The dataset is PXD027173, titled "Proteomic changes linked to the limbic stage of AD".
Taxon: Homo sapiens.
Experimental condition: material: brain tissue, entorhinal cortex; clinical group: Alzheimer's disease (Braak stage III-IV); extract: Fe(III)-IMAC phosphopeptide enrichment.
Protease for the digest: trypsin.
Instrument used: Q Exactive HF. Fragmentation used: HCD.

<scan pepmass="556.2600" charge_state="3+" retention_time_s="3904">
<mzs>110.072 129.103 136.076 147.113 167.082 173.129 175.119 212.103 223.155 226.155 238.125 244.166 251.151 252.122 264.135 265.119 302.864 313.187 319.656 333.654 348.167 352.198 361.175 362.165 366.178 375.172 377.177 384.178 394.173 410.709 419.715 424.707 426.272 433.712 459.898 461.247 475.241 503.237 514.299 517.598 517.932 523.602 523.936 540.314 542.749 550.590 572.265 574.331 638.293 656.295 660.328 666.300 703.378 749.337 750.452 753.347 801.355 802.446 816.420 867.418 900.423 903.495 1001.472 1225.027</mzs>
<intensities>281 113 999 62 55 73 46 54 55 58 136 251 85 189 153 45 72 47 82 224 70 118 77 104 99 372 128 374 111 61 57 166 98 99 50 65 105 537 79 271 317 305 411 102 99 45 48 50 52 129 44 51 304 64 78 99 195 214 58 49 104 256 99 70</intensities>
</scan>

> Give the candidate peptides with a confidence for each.
HLDHYTVYNLS[Phospho]PK, probability 99%

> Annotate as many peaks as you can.
147.113 -> y1; 244.166 -> y2; 638.293 -> y5; 801.355 -> y6; 900.423 -> y7; 1001.472 -> y8; 251.151 -> b2; 366.178 -> b3; 503.237 -> b4; 252.122 -> b4²⁺; 666.300 -> b5; 333.654 -> b5²⁺; 384.178 -> b6²⁺; 433.712 -> b7²⁺; 572.265 -> b9²⁺; 129.103 -> y1-H2O; 226.155 -> y2-H2O; 313.187 -> y3-H3PO4; 426.272 -> y4-H3PO4; 540.314 -> y5-H3PO4; 703.378 -> y6-H3PO4; 802.446 -> y7-H3PO4; 903.495 -> y8-H3PO4; 348.167 -> b3-H2O; 749.337 -> b6-H2O; 375.172 -> b6-H2O²⁺; 424.707 -> b7-H2O²⁺; 223.155 -> a2; 475.241 -> a4; 523.602 -> prec-H3PO4³⁺; 550.590 -> prec-NH3³⁺; 265.119 -> int YT; 110.072 -> immonium H; 136.076 -> immonium Y; 523.936 -> prec-H3PO4³⁺ isotope

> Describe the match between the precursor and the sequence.
The theoretical value, m/z 556.2590, yields a relative error of +1.8 ppm.

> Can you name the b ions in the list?
b2, b3, b4, b5, b6, b7 and b9.